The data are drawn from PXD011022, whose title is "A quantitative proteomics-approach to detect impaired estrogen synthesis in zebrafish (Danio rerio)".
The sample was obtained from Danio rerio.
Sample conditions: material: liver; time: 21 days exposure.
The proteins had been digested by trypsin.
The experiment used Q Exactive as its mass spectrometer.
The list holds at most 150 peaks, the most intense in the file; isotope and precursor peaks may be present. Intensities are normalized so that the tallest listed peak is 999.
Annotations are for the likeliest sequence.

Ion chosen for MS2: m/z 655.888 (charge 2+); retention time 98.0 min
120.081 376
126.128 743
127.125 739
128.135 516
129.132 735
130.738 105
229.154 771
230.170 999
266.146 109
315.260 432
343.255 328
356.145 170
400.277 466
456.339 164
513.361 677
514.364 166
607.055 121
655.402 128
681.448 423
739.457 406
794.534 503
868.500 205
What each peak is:
y2+	229.154
b2+	400.277
b3+	513.361
b5+	739.457
b6+	868.500
PEE internal	356.145
tag ion	230.170
reporter ion	126.128
reporter ion	127.125
reporter ion	128.135
reporter ion	129.132
b3+ M+1	514.364
Possible identities:
1. (tmt)-GLLPEELTPL 0.99
PTMs: a TMT 6/10/11-plex tag on the N-terminus; Calculated monoisotopic mass: 1309.7696 Da; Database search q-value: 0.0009; Protein match: Electron transfer flavoprotein subunit alpha (etfa, Q7ZUS9); Cleavage: one end was not made by the enzyme; Residues the ladder does not order: G1-L2, P4-E5, L7-T8, P9-L10